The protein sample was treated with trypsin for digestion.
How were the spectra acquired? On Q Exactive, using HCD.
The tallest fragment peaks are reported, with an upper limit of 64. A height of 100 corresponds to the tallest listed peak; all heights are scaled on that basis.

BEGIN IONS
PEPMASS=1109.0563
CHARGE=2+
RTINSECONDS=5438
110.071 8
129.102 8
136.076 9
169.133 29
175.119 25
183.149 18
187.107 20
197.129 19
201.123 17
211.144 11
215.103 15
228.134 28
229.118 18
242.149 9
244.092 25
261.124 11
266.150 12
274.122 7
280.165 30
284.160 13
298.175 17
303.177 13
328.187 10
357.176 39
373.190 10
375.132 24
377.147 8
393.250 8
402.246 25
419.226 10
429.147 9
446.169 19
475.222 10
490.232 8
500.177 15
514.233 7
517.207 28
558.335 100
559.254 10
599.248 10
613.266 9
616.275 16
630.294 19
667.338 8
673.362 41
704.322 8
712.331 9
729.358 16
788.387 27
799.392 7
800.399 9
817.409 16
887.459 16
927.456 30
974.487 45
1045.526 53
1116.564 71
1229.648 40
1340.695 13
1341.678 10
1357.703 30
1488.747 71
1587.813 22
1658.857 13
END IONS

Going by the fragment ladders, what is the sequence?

For precursor m/z 1109.0563 and charge 2+: neutral mass 2216.098 Da.

y series, reading in from the C-terminus, initial value water plus a proton (19.018):
y1 175.119: +156.101 = R
y2 303.177: +128.058 = Q
y3 402.246: +99.069 = V
y ion 558.335: +156.089 = possibly R, or G + V
y ion 673.362: +115.027 = D
y ion 788.387: +115.025 = D
y ion 887.459: +99.072 = V
y ion 974.487: +87.028 = S
y ion 1045.526: +71.039 = A
y ion 1116.564: +71.038 = A
y ion 1229.648: +113.084 = L/I
y ion 1357.703: +128.055 = Q
y ion 1488.747: +131.044 = M
y ion 1587.813: +99.066 = V
y ion 1658.857: +71.044 = A
From the end of the y ladder to the whole peptide (MH+): 558.25 = a stretch of undetermined residues

b ladder as read from the N-terminus, with a proton (1.007) as the base:
b2 228.134: +227.127 = possibly A + R, or L/I + N, or Q + V
b3 357.176: +129.042 = E
b5 559.254: +202.078 = possibly A + M, or C + V, or D + S, or T + T
b6 630.294: +71.040 = A
b7 729.358: +99.064 = V

Together the steps give [gap 227.127]E[gap 202.078]AVMQLAASVDD[gap 156.089]VQR, with each open stretch written as its mass. L stands for leucine or isoleucine, which have the same mass.

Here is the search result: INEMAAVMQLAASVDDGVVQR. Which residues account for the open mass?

IN accounts for the 227.127 gap (calc. 227.127).
MA accounts for the 202.078 gap (calc. 202.078).
GV accounts for the 156.089 gap (calc. 156.090).
Calculated mass 2216.093 Da; observed 2216.098 Da.

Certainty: 99%
Labelled peaks:
y1 175.119
internal-SV 187.107
internal-VD 215.103
b2 228.134
internal-QL 242.149
internal-NE 244.092
internal-MAA 274.122
y2 303.177
b3 357.176
internal-MQL 373.190
internal-NEM 375.132
y3 402.246
internal-NEMA 446.169
y5 558.335
b5 559.254
b6-NH3 613.266
b6 630.294
y6 673.362
b7-NH3 712.331
b7 729.358
y7 788.387
y8 887.459
y9 974.487
y10 1045.526
y11 1116.564
y12 1229.648
y13 1357.703
y14 1488.747
y15 1587.813
y16 1658.857